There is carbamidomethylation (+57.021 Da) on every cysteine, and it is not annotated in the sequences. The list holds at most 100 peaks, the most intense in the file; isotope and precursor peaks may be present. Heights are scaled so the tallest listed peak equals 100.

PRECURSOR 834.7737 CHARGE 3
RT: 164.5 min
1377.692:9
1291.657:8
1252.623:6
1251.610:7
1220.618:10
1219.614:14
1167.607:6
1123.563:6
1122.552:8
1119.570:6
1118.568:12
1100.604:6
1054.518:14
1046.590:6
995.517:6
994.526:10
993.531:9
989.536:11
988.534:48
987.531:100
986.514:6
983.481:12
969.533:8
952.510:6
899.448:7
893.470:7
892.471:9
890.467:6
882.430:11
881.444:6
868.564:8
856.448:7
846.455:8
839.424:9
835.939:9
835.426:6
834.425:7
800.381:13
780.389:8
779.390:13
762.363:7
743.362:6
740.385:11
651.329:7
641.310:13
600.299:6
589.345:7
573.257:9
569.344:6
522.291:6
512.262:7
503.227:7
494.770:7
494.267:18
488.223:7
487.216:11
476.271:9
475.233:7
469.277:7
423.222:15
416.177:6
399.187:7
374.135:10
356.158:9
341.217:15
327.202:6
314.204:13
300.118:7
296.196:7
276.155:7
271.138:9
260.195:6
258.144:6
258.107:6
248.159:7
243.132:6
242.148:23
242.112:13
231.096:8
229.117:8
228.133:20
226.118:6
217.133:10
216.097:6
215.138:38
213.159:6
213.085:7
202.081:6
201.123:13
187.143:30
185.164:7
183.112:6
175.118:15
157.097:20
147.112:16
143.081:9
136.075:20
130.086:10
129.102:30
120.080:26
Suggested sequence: (+43.01)-LNSNTQVVLLSATMPSDVLEVTK
Confidence: 99%
PTMs: carbamylation on the N-terminus
Chemical formula: C107H184N28O38S
Monoisotopic mass: 2501.3047 Da
Mass error: -2.2 ppm
Share of listed intensity explained: 42%
Backbone bonds with an ion: 14 of 22
Protein: Eukaryotic initiation factor 4A-I (EIF4A1, P60842)
Species: Homo sapiens
Measured neutral mass: 2501.299 Da
Order not fixed by the main ion series: S3-T5, Q6-V7, S11-A12, S16-V18, E20-V21
Labelled peaks: 129.102 -> a1; 130.086 -> y1-NH3; 147.112 -> y1; 157.097 -> b1; 248.159 -> y2; 271.138 -> b2; 296.196 -> int(LLS-H2O); 300.118 -> int(PSD); 314.204 -> int(LLS); 327.202 -> int(QVV); 399.187 -> int(PSDV); 476.271 -> y4; 494.267 -> y9^2; 494.770 -> y9^2 iso1; 573.257 -> b5; 589.345 -> y5; 641.310 -> int(PSDVLE); 800.381 -> b7; 881.444 -> b8-H2O; 882.430 -> b8-NH3; 890.467 -> y8; 899.448 -> b8; 969.533 -> y9-H2O; 987.531 -> y9; 988.534 -> y9 iso1; 989.536 -> y9 iso2; 994.526 -> b9-H2O; 995.517 -> b9-NH3; 1118.568 -> y10; 1119.570 -> y10 iso1; 1219.614 -> y11; 1220.618 -> y11 iso1; 1377.692 -> y13

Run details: Organism of origin: Homo sapiens. Sample details: run type: fraction series; strain: HEK293; material: cells; dose: 1 mg peptide; fraction: 01. The digesting enzyme was trypsin. Fragmentation type: HCD.